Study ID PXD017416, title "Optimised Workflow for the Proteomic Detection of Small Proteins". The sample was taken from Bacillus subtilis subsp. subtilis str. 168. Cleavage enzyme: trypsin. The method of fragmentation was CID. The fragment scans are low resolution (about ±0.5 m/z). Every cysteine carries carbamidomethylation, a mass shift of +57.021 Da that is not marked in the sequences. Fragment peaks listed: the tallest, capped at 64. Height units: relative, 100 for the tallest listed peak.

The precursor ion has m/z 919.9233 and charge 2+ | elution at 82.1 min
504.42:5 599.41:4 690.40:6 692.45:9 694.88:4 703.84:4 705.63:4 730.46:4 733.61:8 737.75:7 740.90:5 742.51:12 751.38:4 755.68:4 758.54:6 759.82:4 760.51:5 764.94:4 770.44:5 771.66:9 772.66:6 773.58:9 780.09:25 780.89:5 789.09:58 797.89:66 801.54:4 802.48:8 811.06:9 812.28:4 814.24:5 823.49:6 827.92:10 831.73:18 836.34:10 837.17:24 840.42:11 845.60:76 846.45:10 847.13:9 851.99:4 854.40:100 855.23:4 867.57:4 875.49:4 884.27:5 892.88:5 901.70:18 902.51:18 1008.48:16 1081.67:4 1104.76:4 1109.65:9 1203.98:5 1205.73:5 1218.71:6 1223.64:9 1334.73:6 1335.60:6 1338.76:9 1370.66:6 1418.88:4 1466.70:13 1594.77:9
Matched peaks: 504.42 = b(5)-H2O, 599.41 = y(5)-NH3, 758.54 = b(7), 760.51 = y(13)²⁺, 789.09 = b(14)-H2O²⁺, 797.89 = b(14)²⁺, 831.73 = y(7), 845.60 = b(8), 846.45 = b(8) iso1, 854.40 = b(15)²⁺, 1008.48 = b(9), 1109.65 = b(10), 1205.73 = b(11)-H2O, 1218.71 = y(10), 1223.64 = b(11), 1338.76 = b(12), 1418.88 = y(12), 1466.70 = b(13), 1594.77 = b(14)
Possible identities:
1. GMMTTVHSYTNDQQIL | 99%
Chemical formula: C77H123N21O27S2 | Mass error: -1.0 ppm | Explained intensity: 57% | Bond coverage: 12 of 15 | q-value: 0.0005 | From protein: Glyceraldehyde-3-phosphate dehydrogenase 1 (gapA, P09124) | Residues: 173-188 | Specificity: one end was not made by the enzyme | Order taken from the database: G1-M3, T5-V6